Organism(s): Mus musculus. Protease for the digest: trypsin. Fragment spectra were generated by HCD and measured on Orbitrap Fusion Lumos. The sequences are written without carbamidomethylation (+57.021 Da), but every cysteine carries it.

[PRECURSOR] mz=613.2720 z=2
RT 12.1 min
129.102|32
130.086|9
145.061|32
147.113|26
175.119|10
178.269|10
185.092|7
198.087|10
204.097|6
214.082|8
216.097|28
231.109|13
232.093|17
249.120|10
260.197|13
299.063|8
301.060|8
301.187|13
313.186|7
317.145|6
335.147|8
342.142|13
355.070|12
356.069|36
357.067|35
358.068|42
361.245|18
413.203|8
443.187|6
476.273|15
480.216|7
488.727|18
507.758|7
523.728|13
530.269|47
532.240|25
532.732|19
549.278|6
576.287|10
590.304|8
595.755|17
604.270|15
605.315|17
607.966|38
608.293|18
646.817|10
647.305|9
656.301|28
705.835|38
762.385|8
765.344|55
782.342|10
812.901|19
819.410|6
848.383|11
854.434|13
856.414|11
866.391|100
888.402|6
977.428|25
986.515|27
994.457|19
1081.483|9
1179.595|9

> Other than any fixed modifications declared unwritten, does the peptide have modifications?
No, none.

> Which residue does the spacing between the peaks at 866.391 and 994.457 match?
For a gap of 128.066, the match is glutamine (Q), with residue mass 128.059.

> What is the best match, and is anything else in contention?
SGSQTCEDTLK (99%)

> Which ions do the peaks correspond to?
y_1-H2O = 129.102 | y_1-NH3 = 130.086 | b_2 = 145.061 | y_1 = 147.113 | int SQ-H2O = 198.087 | a_3 = 204.097 | b_3-H2O = 214.082 | int SQ = 216.097 | b_3 = 232.093 | y_2 = 260.197 | int SQT = 317.145 | b_4-H2O = 342.142 | y_3 = 361.245 | b_5-H2O = 443.187 | y_4 = 476.273 | y_8-H2O++ = 488.727 | y_9-H2O++ = 532.240 | y_9-NH3++ = 532.732 | parent-H2O++ = 604.270 | y_5 = 605.315 | y_6 = 765.344 | y_7-H2O = 848.383 | y_7 = 866.391 | y_8-NH3 = 977.428 | y_8 = 994.457 | y_9 = 1081.483

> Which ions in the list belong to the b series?
b2 and b3.